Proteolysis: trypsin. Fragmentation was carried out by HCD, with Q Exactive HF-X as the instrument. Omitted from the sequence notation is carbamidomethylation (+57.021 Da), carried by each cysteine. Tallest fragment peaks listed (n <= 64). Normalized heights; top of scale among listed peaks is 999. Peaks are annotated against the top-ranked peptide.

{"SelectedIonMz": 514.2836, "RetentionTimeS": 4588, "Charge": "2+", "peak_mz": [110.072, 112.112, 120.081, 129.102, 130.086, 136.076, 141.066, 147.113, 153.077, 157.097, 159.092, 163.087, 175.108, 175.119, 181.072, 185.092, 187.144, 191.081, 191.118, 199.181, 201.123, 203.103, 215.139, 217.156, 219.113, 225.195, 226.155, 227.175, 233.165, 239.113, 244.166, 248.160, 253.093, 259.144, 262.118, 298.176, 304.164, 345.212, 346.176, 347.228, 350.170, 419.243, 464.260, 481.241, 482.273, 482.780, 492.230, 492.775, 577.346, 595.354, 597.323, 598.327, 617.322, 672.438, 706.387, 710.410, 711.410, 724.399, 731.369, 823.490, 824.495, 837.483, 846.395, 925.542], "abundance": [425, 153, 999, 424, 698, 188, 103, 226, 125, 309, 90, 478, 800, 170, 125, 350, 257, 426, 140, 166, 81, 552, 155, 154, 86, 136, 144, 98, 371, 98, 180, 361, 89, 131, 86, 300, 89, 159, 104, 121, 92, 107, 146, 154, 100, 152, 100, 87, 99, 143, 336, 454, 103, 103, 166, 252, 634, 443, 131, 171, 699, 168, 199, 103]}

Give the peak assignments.
120.081 is immonium F | 130.086 is y(1)-NH3 | 163.087 is a(1) | 724.399 is y(6) | 191.081 is b(1) | 110.072 is immonium H | 129.102 is y(1)-H2O | 147.113 is y(1) | 244.166 is y(2) | 837.483 is y(7) | 706.387 is y(6)-H2O | 345.212 is y(3) | 481.241 is internal EIHT | 464.260 is y(4)-H2O | 226.155 is y(2)-H2O | 595.354 is y(5) | 419.243 is y(7) 2+ | 482.273 is y(4) | 577.346 is y(5)-H2O | 304.164 is b(2)

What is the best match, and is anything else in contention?
(carb)-FIEIHTPK
Match confidence: 0.90